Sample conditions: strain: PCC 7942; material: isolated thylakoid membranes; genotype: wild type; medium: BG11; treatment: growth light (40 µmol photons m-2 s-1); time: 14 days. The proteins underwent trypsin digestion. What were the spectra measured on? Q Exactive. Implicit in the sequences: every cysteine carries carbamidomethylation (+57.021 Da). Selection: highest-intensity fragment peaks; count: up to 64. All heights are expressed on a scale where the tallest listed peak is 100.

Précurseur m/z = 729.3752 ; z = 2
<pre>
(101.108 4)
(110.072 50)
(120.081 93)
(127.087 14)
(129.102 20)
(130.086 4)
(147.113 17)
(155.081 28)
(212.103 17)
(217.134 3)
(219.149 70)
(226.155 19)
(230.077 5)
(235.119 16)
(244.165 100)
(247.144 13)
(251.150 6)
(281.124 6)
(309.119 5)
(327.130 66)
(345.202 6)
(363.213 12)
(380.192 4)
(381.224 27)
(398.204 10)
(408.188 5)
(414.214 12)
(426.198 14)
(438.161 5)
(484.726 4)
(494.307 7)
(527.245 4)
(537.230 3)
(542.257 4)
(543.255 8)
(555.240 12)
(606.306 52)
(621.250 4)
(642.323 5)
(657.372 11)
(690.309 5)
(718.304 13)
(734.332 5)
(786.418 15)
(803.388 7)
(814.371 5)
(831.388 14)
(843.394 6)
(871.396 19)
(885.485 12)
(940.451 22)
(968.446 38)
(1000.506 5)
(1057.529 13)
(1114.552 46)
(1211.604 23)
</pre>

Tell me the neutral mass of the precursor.
Result 1456.736 Da; calc: (m/z − 1.00728) × 2.

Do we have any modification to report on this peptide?
No, there is none to report.

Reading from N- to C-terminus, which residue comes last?
K, lysine.

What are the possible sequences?
VFPGGDVEYLHPK (confidence 0.99)

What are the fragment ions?
immonium K	101.11
immonium H	110.07
immonium F	120.08
internal-PG-CO	127.09
y1-H2O	129.10
y1-NH3	130.09
y1	147.11
internal-PG	155.08
internal-PGG	212.10
a2	219.15
y2-H2O	226.16
internal-GGD	230.08
internal-HP	235.12
y2	244.17
b2	247.14
internal-LH	251.15
internal-PGGD	327.13
y3-H2O	363.21
y3	381.22
internal-YLH	414.21
internal-PGGDV	426.20
y4	494.31
internal-EYLH	543.26
internal-PGGDVE	555.24
y11 2+	606.31
y5	657.37
y6	786.42
y7	885.49
y8	1000.51
y9	1057.53
y10	1114.55
y11	1211.60

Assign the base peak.
The peak at m/z 244.165 is the ion y2, which here means the last 2 residues (PK), charge 1+.

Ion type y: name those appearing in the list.
y1, y2, y3, y4, y5, y6, y7, y8, y9, y10 and y11.

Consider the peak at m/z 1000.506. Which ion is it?
The ion y8 gives the peak at m/z 1000.506; it corresponds to the last 8 residues (DVEYLHPK), charge 1+.